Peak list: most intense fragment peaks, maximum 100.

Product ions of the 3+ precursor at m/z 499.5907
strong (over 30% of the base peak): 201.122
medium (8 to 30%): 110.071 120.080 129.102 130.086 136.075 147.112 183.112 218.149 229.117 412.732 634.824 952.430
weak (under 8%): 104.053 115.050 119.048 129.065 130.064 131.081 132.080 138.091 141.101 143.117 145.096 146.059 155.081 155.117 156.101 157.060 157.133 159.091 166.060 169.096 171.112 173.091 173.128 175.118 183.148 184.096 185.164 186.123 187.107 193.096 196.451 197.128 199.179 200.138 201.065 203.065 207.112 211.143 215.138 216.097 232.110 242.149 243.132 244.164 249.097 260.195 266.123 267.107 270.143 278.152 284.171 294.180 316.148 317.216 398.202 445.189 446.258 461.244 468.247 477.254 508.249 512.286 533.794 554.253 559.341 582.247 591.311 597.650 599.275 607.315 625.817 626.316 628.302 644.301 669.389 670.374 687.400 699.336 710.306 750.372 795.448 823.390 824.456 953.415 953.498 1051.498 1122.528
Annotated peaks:
147.112 y1
218.149 y2
317.216 y3
446.258 y4
559.341 y5
687.400 y6
824.456 y7
412.732 y7^2+
953.498 y8
477.254 y8^2+
533.794 y9^2+
591.311 y10^2+
634.824 y11^2+
461.244 y12^3+
229.117 b2
316.148 b3
1051.498 b9
129.102 y1-18
130.086 y1-17
200.138 y2-18
669.389 y6-18
670.374 y6-17
468.247 y8-18^2+
625.817 y11-18^2+
626.316 y11-17^2+
201.122 a2
143.117 internal VA-28
171.112 internal VA
203.065 internal SD
215.138 internal LE-28
242.149 internal QL
243.132 internal LE
249.097 internal EH-18
266.123 internal HQ
267.107 internal EH
445.189 internal SDLE
508.249 internal LEHQ
110.071 imm H
Candidate sequences:
#1 DLSDLEHQLEVAK | 99%
Mods: none | Precursor mass error: -1.0 ppm | Protein match: Golgin A4 (GOLGA4, A0A671YR02) | Species: Sparus aurata | Residues whose order the peaks leave open: none

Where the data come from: Sample origin: Sparus aurata. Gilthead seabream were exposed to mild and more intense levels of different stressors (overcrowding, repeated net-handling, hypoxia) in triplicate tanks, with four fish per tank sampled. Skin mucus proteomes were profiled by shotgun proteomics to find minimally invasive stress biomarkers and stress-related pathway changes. Experimental condition: material: skin mucus; treatment: hypoxia. Protein digestion was performed with trypsin. Note that the instrument was Q Exactive.